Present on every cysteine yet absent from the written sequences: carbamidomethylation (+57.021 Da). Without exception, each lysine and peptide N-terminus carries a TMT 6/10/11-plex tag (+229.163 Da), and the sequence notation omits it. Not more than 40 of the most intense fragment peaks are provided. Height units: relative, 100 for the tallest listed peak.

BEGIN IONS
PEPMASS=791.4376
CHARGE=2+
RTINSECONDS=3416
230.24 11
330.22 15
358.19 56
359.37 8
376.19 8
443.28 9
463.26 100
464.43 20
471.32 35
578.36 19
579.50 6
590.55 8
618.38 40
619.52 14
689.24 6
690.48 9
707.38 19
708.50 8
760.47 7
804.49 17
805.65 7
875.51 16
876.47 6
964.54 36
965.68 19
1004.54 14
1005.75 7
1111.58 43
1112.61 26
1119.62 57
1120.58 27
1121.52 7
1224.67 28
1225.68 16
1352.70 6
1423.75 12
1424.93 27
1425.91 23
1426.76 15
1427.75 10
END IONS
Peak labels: 376.19 y1, 463.26 y2, 578.36 y3, 707.38 y4, 964.54 y6, 1111.58 y7, 1224.67 y8, 358.19 b1, 471.32 b2, 618.38 b3, 804.49 b4, 875.51 b5, 1004.54 b6, 1119.62 b7, 689.24 y4-18, 760.47 y5-18, 330.22 a1, 443.28 a2, 590.55 a3, 359.37 b1 M+1, 464.43 y2 M+1, 579.50 y3 M+1, 619.52 b3 M+1, 708.50 y4 M+1, 805.65 b4 M+1, 876.47 b5 M+1, 965.68 y6 M+1, 1112.61 y7 M+1, 1120.58 b7 M+1, 1225.68 y8 M+1
Best match: QIFWAEDSK
Certainty: almost certain, 99%
Molecular formula: C68[13C]8H114N14[15N]2O20; Share of listed intensity explained: 84%; Backbone bonds with an ion: 8 of 8; Taxon: Pelagomonas calceolata; Measured neutral mass: 1580.861 Da; Order not fixed by the main ion series: none

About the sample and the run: The sample originates from Pelagomonas calceolata. The sample: strain: CCMP1756; material: cells; medium: Aquil synthetic seawater; mixed conditions: iron replete, deplete and resupply at high and low light, day and night, plus pooled reference; fraction: 3. The proteins underwent trypsin digestion. MS/MS on LTQ Orbitrap Velos, fragmentation by CID. Low-resolution MS/MS; allow 0.5 m/z on fragment masses.